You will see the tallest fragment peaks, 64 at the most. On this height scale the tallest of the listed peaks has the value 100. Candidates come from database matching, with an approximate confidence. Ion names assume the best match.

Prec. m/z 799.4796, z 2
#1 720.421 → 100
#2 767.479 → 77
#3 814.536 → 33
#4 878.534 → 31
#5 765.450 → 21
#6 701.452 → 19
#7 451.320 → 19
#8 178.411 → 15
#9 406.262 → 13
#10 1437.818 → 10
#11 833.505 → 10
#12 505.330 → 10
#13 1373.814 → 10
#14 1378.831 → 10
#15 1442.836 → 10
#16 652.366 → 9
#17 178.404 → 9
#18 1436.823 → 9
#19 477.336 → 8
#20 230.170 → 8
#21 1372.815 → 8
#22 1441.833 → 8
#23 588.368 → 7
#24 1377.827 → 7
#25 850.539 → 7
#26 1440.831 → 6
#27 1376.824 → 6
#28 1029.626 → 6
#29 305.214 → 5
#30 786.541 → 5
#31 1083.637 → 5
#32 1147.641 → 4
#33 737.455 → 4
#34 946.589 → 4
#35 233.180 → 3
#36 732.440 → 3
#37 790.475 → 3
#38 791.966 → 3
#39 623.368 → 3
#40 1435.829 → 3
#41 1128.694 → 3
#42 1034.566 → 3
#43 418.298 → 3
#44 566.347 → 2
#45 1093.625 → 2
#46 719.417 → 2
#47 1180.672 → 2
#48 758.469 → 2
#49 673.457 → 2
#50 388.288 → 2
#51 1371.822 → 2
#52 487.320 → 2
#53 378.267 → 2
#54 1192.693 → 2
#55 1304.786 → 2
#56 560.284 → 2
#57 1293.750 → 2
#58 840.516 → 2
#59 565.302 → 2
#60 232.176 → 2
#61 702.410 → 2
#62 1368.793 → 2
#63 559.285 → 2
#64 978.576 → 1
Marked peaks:
451.320 y1 +K[TMTpro]
566.347 y2 +D
623.368 y3 +G
720.421 y4 +P
833.505 y5 +I
946.589 y6 +L
1093.625 y7 +M[Oxidation]
1192.693 y8 +V
406.262 b1 +[TMTpro]-T
505.330 b2 +V
652.366 b3 +M[Oxidation]
765.450 b4 +L
878.534 b5 +I
1147.641 b8 +PGD
702.410 y4-H2O
1029.626 y7-CH4SO
1128.694 y8-CH4SO
487.320 b2-H2O
588.368 b3-CH4SO
701.452 b4-CH4SO
814.536 b5-CH4SO
1083.637 b8-CH4SO
378.267 a1
477.336 a2
737.455 a4
850.539 a5
767.479 precursor-CH4SO^2
790.475 precursor-H2O^2
305.214 whole tag
Possible peptides:
1. [TMTpro]-TVM[Oxidation]LIPGDK[TMTpro] | 99%
PTMs: a TMTpro tag on the N-terminus, oxidation on M3 and a TMTpro tag on K9 | Molecular formula: C59[13C]14H126N12[15N]4O20S | Matched intensity: 72% | Bonds covered: 8 of 8 | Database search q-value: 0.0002 | From protein: BRCA2 and CDKN1A-interacting protein (BCCIP, Q9P287) | Species: Homo sapiens

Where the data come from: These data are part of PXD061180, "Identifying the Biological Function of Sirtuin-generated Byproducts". Species: Homo sapiens. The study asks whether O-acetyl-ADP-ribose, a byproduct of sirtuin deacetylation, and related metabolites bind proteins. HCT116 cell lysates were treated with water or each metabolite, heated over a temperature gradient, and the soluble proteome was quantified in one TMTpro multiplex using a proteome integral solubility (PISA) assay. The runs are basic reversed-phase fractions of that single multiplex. Conditions of this sample: strain: HCT116; material: cell lysate; extract: soluble fraction after 48-58 °C heat gradient; multiplexed treatments: water control, O-acetyl-ADP-ribose, ADP-ribose, nicotinamide, NAD, AMP (1 mM each). Enzymatic digestion was performed using trypsin. Fragment spectra were generated by HCD and measured on Orbitrap Fusion Lumos.